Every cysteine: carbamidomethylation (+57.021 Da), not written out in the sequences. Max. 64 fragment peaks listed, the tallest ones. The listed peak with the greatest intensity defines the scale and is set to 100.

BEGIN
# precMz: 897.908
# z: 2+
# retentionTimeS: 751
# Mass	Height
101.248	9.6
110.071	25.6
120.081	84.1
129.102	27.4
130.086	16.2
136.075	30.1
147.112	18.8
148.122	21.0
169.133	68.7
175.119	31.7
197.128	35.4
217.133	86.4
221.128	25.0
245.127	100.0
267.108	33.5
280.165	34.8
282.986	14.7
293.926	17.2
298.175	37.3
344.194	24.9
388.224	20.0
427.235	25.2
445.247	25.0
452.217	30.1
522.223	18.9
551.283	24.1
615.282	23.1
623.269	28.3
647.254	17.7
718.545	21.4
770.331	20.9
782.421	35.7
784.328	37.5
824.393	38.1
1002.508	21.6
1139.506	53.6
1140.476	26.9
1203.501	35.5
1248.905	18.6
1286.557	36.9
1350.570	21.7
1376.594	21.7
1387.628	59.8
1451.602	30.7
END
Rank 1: FPVTFGEECLYM(ox)SAK
Confidence in the match: very high, 99%
Competing matches: none found
Elemental formula: C81H119N17O25S2
Explained intensity: 58%
Bonds covered: 7 of 14
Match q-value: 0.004
Order taken from the database: F1-P2, G6-L10, M12-A14
Annotated peaks:
| m/z | ion |
|---|---|
| 245.13 | b2 |
| 217.13 | a2 |
| 120.08 | Imm-F |
| 1387.63 | y12-CH4SO |
| 1139.51 | y10-CH4SO |
| 824.39 | y7-CH4SO |
| 298.18 | internal PVT |
| 1203.50 | y10 |
| 280.17 | internal PVT-H2O |
| 1451.60 | y12 |
| 136.08 | Imm-Y |
| 452.22 | y4 |
| 129.10 | y1-H2O |
| 427.24 | b4-H2O |
| 445.25 | b4 |
| 344.19 | b3 |
| 551.28 | y5-CH4SO |
| 615.28 | y5 |
| 1350.57 | y11 |
| 147.11 | y1 |
| 130.09 | y1-NH3 |

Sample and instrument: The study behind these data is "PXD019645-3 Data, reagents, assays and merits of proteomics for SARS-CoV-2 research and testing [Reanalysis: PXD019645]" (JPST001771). Conditions of this sample: material: cells. The digesting enzyme was trypsin. Instrument of acquisition: Orbitrap Fusion Lumos.